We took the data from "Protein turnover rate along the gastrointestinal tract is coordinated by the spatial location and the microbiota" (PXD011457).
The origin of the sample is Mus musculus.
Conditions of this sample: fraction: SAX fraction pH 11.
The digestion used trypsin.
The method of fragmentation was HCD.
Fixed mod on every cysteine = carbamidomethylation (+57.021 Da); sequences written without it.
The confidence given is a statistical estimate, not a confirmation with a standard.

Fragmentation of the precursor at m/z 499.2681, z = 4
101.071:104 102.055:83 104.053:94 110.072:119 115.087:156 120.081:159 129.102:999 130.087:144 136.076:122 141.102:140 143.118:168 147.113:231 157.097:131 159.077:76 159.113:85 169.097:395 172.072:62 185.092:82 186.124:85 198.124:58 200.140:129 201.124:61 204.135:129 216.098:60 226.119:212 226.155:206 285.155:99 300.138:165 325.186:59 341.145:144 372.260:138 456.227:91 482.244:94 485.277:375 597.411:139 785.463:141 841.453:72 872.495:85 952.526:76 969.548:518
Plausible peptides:
1) AKPAMPQDSVPSPRSLQGK	0.90
Theoretical neutral mass: 1993.0415 Da; Taxon: Mus musculus; Measured neutral mass: 1993.043 Da; Stretches of unproven order: A1-K2, P3-V10, P13-Q17
Fragment assignments:
101.071 Imm-Q
104.053 Imm-M
129.102 y1-18
130.087 y1-17
147.113 y1
186.124 y2-18
200.140 b2
204.135 y2
300.138 internal-PAM
341.145 internal-PQD
482.244 b5-17
485.277 y9(2+)
785.463 y7
872.495 y8
952.526 y9-17
969.548 y9